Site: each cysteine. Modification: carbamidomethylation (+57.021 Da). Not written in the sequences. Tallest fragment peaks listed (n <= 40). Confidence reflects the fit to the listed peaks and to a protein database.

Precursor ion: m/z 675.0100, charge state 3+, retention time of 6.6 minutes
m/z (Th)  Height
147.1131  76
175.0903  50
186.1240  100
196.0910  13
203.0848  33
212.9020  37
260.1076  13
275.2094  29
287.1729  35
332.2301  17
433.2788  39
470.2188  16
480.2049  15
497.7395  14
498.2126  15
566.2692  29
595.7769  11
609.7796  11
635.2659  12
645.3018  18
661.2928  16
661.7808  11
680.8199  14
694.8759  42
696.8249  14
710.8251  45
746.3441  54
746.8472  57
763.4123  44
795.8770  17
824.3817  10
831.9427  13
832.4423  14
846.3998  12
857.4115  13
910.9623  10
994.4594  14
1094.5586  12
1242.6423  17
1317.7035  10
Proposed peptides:
1. MAGTHHAQDRSEVAVTGKK (0.99)
Mods: none; Error: +0.8 ppm; Explained intensity: 77%; Backbone bonds with an ion: 13 of 18; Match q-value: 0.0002; Order not shown by the fragments: M1-A2, Q8-E12
Assigned peaks: 147.1131 [y1], 275.2094 [y2], 332.2301 [y3], 433.2788 [y4], 1317.7035 [y12], 694.8759 [y13 2+], 763.4123 [y14 2+], 831.9427 [y15 2+], 910.9623 [y17 2+], 203.0848 [b2], 260.1076 [b3], 498.2126 [b5], 635.2659 [b6], 661.2928 [b12 2+], 710.8251 [b13 2+], 746.3441 [b14 2+], 795.8770 [b15 2+], 846.3998 [b16 2+], 480.2049 [b5-H2O], 175.0903 [a2], 470.2188 [a5], 186.1240 [int. GK], 287.1729 [int. TGK], 746.8472 [b14 2+ 13C], 832.4423 [y15 2+ 13C]

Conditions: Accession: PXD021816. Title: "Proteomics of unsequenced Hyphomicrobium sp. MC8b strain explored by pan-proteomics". Taxon: Hyphomicrobium sp. MC8b. Differential label-free shotgun proteomics of the unsequenced dichloromethane-degrading bacterium Hyphomicrobium sp. MC8b grown with dichloromethane or methanol as sole carbon source (five biological replicates each in the study), searched against a pan-proteome database of 13 Hyphomicrobium genomes. The aim was to identify proteins needed for dichloromethane degradation, notably the DcmA dehalogenase. Recorded for this sample: strain: MC8b; material: cells; medium: mineral minimal medium; time: exponential phase; genome: PRJEB40967. Protein cleavage by trypsin. Instrument | Q Exactive HF.